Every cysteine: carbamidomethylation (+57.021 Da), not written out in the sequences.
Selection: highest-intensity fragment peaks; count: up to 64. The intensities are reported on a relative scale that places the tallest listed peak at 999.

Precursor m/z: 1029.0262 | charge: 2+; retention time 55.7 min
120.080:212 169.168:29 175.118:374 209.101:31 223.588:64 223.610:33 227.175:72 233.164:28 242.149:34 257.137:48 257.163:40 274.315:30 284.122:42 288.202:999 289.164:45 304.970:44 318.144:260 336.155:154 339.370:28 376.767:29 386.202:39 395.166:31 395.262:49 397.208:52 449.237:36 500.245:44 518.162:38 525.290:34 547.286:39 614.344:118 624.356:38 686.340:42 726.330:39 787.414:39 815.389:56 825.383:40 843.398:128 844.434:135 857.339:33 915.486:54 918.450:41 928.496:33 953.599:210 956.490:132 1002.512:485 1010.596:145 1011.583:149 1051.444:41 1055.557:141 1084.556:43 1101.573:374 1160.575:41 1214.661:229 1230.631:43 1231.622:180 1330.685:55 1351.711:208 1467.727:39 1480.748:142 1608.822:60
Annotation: {"1002.512": "y9", "1101.573": "y10", "175.118": "y1", "318.144": "b3-H2O", "1214.661": "y11", "120.080": "imm. F", "1351.711": "y12", "336.155": "b3", "1480.748": "y13", "1055.557": "b9", "844.434": "y7", "956.490": "b8", "843.398": "b7", "1608.822": "y14", "915.486": "y8", "289.164": "y2", "1084.556": "y10-NH3", "825.383": "b7-H2O", "787.414": "y6", "624.356": "y5", "449.237": "b4", "242.149": "int. IQ", "525.290": "y4", "395.166": "int. QEH"}
Best hit: STFIQEHLVSAGYVHVNR (confidence 0.99)
Molecular formula: C92H141N27O27
Share of listed intensity explained: 53%
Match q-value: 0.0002
Source protein: Bifunctional polynucleotide phosphatase/kinase (Pnkp, Q9JLV6)
Organism: Mus musculus
Neutral mass: 2056.038 Da

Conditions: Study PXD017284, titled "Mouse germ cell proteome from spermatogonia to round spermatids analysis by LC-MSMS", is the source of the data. The sample is from Mus musculus. Recorded for this sample: material: male germ cells; fraction: fraction 4. Protease used: trypsin. Note that the data were acquired on Q Exactive HF with HCD fragmentation.